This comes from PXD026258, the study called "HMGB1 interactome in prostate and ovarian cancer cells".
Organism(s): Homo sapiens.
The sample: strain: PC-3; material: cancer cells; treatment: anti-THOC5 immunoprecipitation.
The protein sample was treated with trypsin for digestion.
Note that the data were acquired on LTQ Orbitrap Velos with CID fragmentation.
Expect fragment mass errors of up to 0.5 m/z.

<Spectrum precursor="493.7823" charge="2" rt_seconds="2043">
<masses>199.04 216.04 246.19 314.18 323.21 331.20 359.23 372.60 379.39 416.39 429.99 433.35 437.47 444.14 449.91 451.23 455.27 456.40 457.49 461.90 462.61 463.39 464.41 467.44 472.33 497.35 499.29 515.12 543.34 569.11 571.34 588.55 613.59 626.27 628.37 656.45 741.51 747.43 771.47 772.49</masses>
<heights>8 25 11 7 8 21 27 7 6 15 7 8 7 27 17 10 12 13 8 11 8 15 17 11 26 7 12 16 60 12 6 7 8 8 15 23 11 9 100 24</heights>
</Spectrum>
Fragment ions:
| m/z | ion |
|---|---|
| 246.19 | y2 |
| 359.23 | y3 |
| 472.33 | y4 |
| 543.34 | y5 |
| 656.45 | y6 |
| 771.47 | y7 |
| 216.04 | b2 |
| 331.20 | b3 |
| 444.14 | b4 |
| 515.12 | b5 |
| 628.37 | b6 |
| 741.51 | b7 |
| 455.27 | y4-NH3 |
| 199.04 | b2-NH3 |
| 314.18 | b3-NH3 |
| 497.35 | b5-H2O |
| 772.49 | y7 13C |
Peptide: SQDLALIAR
Confidence in the match: secure
Modified residues: none | Elemental formula: C42H75N13O14 | Calculated mass: 985.5556 Da | Matched intensity: 65% | Bond coverage: 6 of 8 | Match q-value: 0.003 | Precursor neutral mass: 985.550 Da | Peptide ends: one end was not made by the enzyme